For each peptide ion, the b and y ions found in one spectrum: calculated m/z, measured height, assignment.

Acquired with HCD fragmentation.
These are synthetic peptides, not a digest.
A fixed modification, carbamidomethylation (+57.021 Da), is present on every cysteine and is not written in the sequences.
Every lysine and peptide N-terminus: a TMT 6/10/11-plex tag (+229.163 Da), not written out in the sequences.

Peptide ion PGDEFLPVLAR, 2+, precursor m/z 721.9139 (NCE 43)
175.119   87 y1
246.156   15 y2
327.223   1 b1
359.240   12 y3
384.244   7 b2
458.309   3 y4
499.271   79 b3
555.361   45 y5
628.314   61 b4
668.445   11 y6
775.382   100 b5
815.514   30 y7
888.466   89 b6
944.556   75 y8
985.519   10 b7
1059.583   7 y9
1084.588   17 b8
1116.605   12 y10
1197.672   4 b9

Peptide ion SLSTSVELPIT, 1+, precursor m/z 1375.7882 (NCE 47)
317.202   100 b1
430.286   55 b2
517.318   63 b3
618.366   54 b4
705.398   48 b5
804.466   7 b6
933.509   4 b7

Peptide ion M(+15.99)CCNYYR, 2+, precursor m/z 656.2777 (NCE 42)
175.119   100 y1
338.182   15 y2
377.206   6 b1
501.246   11 y3
537.236   12 b2
615.289   14 y4
697.267   2 b3
775.319   33 y5
811.310   10 b4
935.350   22 y6
974.373   5 b5